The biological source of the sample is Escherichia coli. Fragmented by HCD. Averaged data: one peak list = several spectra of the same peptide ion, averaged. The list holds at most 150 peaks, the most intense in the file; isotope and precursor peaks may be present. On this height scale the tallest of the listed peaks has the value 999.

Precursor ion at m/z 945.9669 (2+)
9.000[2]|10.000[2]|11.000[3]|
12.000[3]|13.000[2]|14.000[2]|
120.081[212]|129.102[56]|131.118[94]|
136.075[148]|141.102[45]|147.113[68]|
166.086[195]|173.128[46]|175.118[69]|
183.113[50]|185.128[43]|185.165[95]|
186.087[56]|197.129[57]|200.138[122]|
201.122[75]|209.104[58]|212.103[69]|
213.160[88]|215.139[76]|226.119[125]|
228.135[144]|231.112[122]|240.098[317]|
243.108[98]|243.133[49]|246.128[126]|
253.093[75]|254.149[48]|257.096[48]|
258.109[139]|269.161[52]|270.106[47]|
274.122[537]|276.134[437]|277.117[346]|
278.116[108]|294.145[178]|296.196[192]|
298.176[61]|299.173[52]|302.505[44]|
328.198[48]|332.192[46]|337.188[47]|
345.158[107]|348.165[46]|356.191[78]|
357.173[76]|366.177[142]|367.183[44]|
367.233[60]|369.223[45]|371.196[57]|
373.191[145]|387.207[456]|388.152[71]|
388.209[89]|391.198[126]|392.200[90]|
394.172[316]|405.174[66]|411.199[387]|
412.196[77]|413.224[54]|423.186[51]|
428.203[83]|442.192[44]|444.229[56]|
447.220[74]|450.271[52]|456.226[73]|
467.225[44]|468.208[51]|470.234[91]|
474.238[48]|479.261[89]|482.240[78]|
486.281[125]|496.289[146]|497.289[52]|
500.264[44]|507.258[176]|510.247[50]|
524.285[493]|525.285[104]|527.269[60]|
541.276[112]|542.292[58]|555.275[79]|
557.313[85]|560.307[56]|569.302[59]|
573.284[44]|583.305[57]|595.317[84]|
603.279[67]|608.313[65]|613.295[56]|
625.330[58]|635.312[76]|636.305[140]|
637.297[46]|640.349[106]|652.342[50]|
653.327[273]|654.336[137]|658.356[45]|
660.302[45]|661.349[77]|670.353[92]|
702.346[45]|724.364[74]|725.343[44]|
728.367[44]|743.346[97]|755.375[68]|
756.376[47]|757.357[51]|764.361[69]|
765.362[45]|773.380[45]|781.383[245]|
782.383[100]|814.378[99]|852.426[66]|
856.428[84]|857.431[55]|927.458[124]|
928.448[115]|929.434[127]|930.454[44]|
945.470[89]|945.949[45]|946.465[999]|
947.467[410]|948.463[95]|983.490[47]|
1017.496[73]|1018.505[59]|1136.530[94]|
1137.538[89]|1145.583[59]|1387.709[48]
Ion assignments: 166.086 y1+ +F, 294.145 y2+ +Q, 423.186 y3+ +E, 1017.496 y10+, 274.122 b2+ +LC[+57.0215], 387.207 b3+ +L, 702.346 b6+ +VTD, 773.380 b7+ +A, 276.134 y2-H2O+, 277.117 y2-NH3+, 405.174 y3-H2O+, 928.448 y9-H2O+, 929.434 y9-NH3+, 755.375 b7-H2O+, 856.428 b8-H2O+, 927.458 b9-H2O+, 246.128 a2+, 226.119 internal PAG, 243.108 internal GAN, 299.173 internal ANI, 356.191 internal GANI, 357.173 internal NIE, 371.196 internal IEQ, 373.191 internal C[+57.0215]LV, 411.199 internal PAGAN, 474.238 internal C[+57.0215]LVT, 524.285 internal PAGANI, 120.081 F immonium, 278.116 y2-NH3+ isotope, 388.209 b3+ isotope, 412.196 internal PAGAN isotope, 525.285 internal PAGANI isotope, 756.376 b7-H2O+ isotope, 857.431 b8-H2O+ isotope, 1018.505 y10+ isotope
Leading candidate: LC[+57.0215]LVTDATAPAGANIEQF
Posterior probability: 90%
Next best: none in contention
Mods: carbamidomethylation on C2; Molecular formula: C82H131N21O28S; Share of listed intensity explained: 35%; Bond coverage: 8 of 17; Species: Escherichia coli